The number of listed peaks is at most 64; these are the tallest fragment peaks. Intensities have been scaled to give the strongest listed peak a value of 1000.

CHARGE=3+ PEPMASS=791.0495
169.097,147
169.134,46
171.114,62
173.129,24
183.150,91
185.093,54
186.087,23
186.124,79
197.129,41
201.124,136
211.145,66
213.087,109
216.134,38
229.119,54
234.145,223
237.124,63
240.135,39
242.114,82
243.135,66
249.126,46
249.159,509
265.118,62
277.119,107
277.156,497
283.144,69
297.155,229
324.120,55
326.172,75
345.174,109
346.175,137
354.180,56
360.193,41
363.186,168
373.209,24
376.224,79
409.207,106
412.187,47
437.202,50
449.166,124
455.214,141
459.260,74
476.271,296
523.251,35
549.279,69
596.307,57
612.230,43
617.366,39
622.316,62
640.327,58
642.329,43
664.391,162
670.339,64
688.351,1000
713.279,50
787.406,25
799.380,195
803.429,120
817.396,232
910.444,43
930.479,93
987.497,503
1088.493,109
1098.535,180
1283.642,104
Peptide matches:
1. LYVTYFEGDPAQGLEPDLESK: secure, 99%
Elemental formula: C108H159N23O37
Calculated mass: 2370.1267 Da
Precursor mass error: -0.0 ppm
Intensity explained: 83%
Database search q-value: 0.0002
Protein match: Alanine--tRNA ligase (ALA1, A0A2J8DPF8)
Position in protein: 135-155
Observed mass: 2370.127 Da
Residues whose order the peaks leave open: L1-Y2, T4-Y5, E7-D9, P10-Q12, P16-D17, S20-K21
Assignments:
688.351  y6
249.159  a2
987.497  y9
277.156  b2
476.271  y4
817.396  y7
297.155  int. PAQ
234.145  y2
799.380  y7-H2O
1098.535  y10-NH3
363.186  y3
169.097  int. PA
455.214  int. LEPD
201.124  int. VT
449.166  int. FEGD
213.087  int. DP
345.174  y3-H2O
1088.493  b9
277.119  int. FE
409.207  y7++
1283.642  y12
930.479  y8
376.224  b3
326.172  int. PDL
459.260  b4-H2O
549.279  y10-H2O++
243.135  int. LE
670.339  y6-H2O
237.124  int. TY-CO
171.114  int. GL
265.118  int. TY
622.316  b5-H2O
640.327  b5
596.307  int. PAQGLE
354.180  int. PAQG
185.093  int. DP-CO
229.119  int. DL
412.187  int. TYF
642.329  y12++
216.134  y2-H2O
787.406  b6
173.129  int. VT-CO
186.087  int. QG

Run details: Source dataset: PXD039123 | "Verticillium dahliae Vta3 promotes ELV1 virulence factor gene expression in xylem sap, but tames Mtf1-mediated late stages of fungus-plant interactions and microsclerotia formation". Origin (species): Verticillium dahliae JR2. Conditions of this sample: strain: JR2; material: mycelium; medium: potato dextrose medium; time: 5 days growth; extract: GFP-Trap pull-down eluate. Proteins were digested with trypsin. Acquisition instrument: Q Exactive HF. These are deconvoluted peaks, so an ion of higher charge, the precursor included, can appear at its 1+ m/z.